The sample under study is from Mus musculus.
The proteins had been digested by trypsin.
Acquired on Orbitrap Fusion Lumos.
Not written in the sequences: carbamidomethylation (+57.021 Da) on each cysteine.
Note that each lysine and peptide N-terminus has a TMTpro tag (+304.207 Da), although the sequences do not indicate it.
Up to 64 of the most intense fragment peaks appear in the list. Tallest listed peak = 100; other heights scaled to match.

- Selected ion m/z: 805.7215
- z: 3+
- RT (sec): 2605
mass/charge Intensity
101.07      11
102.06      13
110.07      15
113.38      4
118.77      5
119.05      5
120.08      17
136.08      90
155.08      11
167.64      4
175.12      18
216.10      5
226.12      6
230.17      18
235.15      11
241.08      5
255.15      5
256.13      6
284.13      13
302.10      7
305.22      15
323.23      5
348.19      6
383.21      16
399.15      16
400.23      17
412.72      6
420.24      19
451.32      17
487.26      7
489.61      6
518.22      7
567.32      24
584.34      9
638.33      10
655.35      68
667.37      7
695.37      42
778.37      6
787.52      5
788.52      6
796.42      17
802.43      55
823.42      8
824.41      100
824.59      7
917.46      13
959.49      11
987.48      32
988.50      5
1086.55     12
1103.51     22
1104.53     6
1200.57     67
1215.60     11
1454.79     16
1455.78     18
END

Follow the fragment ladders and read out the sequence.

The precursor, m/z 805.7215 with charge state 3+, has neutral mass 2414.143 Da.

y ions in order from the C-terminus, measured from water plus a proton (19.018):
y1 175.12: +156.10 = R
y3 400.23: +225.11 = possibly P + Q (order not shown)
y4 487.26: +87.03 = S
y6 655.35: +168.09 = possibly A + P (order not shown)
y7 802.43: +147.08 = F
y8 917.46: +115.03 = D
y10 1103.51: +186.05 = possibly A + D, or E + G (order not shown)
y11 1200.57: +97.06 = P
Mass difference, last y ion to MH+: 1214.58 = a stretch that the mass alone does not identify

Stepping through the b ions from the N-terminus, beginning from a proton (1.007):
b1 420.24: +419.23 = D with the terminal +304.21
b2 567.32: +147.08 = F
b3 695.37: +128.05 = Q
b4 824.41: +129.04 = E
b5 987.48: +163.07 = Y
b6 1086.55: +99.07 = V
b7 1215.60: +129.05 = E

Together the steps give DFQEYVEP[186.05 Da]DF[168.09 Da]S[225.11 Da]R, with each open stretch written as its mass.

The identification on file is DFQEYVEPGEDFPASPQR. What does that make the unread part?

- GE: calculated 186.064, observed 186.05
- PA: calculated 168.090, observed 168.09
- PQ: calculated 225.111, observed 225.11
The peptide's calculated mass is 2414.135 Da.

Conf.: 0.99
What each peak is: 101.07 Imm-Q | 102.06 Imm-E | 120.08 Imm-F | 136.08 Imm-Y | 155.08 int PG | 175.12 y1 | 226.12 int PQ | 256.13 int PAS | 284.13 int EPG | 302.10 int GED | 305.22 intact tag | 383.21 y3-NH3 | 399.15 int PGED | 400.23 y3 | 420.24 b1 | 487.26 y4 | 567.32 b2 | 638.33 y6-NH3 | 655.35 y6 | 667.37 a3 | 695.37 b3 | 796.42 a4 | 802.43 y7 | 824.41 b4 | 917.46 y8 | 959.49 a5 | 987.48 b5 | 1086.55 b6 | 1103.51 y10 | 1200.57 y11 | 1215.60 b7